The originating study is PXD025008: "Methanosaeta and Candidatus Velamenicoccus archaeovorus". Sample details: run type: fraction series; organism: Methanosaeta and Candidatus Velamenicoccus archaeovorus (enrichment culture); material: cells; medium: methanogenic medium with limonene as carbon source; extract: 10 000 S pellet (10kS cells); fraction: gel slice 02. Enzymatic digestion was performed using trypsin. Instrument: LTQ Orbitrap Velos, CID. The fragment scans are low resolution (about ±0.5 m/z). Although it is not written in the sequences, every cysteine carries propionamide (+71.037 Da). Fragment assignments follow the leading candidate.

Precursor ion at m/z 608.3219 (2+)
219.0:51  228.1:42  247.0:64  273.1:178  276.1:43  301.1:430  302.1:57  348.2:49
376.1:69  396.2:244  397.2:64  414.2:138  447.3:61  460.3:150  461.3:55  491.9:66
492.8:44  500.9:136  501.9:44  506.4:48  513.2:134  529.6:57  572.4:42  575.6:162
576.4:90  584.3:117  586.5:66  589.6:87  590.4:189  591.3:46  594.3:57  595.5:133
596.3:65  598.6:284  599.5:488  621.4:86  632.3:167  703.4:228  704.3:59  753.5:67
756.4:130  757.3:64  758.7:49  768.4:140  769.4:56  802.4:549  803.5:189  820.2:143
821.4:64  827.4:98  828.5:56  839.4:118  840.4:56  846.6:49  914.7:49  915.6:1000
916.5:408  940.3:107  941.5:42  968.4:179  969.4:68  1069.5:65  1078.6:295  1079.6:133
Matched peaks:
- 276.1: y2 +EK
- 460.3: y4 +AI
- 632.3: y6 +GD
- 703.4: y7 +A
- 802.4: y8 +V
- 915.6: y9 +I
- 1078.6: y10 +Y
- 301.1: b2 +HY
- 414.2: b3 +I
- 513.2: b4 +V
- 584.3: b5 +A
- 756.4: b7 +GD
- 827.4: b8 +A
- 1069.5: b10 +IE
- 396.2: b3-H2O
- 273.1: a2
- 599.5: precursor-H2O^2
- 461.3: y4 iso1
- 704.3: y7 iso1
- 757.3: b7 iso1
- 803.5: y8 iso1
- 828.5: b8 iso1
- 916.5: y9 iso1
- 1079.6: y10 iso1
Leading candidate: HYIVAGDAIEK
Estimated confidence: very high
Next best: -
PTMs: none
Cleavages seen: 9 of 10
Neutral mass: 1214.629 Da
Residues the ladder does not order: G6-D7